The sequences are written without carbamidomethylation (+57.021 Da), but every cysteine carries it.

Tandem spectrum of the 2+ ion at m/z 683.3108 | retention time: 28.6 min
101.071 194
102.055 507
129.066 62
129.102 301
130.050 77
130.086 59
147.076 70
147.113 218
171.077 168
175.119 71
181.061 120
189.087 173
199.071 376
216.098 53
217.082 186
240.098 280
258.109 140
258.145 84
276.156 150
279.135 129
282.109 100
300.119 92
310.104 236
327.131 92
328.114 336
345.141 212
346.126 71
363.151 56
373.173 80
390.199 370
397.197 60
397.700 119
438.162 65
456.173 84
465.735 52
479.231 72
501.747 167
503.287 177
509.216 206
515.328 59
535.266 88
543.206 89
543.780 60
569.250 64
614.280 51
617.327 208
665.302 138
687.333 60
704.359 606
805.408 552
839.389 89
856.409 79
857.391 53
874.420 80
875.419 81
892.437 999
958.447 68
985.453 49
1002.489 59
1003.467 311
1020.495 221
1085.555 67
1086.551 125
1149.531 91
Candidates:
1) ESEQSTSNLNEK (0.99)
Modified residues: none | Molecular formula: C53H88N16O26 | Share of listed intensity explained: 74% | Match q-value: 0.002 | Protein match: Double-strand-break repair protein rad21 homolog (RAD21, O60216) | Location: 194-205 | Organism: Homo sapiens | Observed mass: 1364.607 Da | Cleavage: one end was not made by the enzyme | Order not fixed by the main ion series: E1-S2
Interpreted peaks:
mz,ion
892.437,y8
704.359,y6
805.408,y7
102.055,a1
199.071,b2-H2O
390.199,y3
328.114,b3-H2O
1003.467,y9-NH3
129.102,y1-H2O
240.098,int(EQ-H2O)
1020.495,y9
147.113,y1
345.141,int(SEQ)
617.327,y5
101.071,imm. Q
217.082,b2
503.287,y4
189.087,a2
501.747,y9-H2O(2+)
276.156,y2
258.109,int(EQ)
327.131,int(SEQ-H2O)
1149.531,y10
543.206,b5-H2O
258.145,y2-H2O
456.173,b4-H2O
875.419,y8-NH3
373.173,y3-NH3
874.420,y8-H2O
346.126,b3
687.333,y6-NH3
1002.489,y9-H2O
130.086,y1-NH3
216.098,int(QS)

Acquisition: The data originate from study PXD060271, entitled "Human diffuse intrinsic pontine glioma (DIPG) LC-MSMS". The analysed material came from Homo sapiens. Conditions of this sample: material: cells; extract: anti-Flag immunoprecipitation. Enzymatic digestion was performed using trypsin. The instrument was Q Exactive HF, and the fragmentation method was HCD.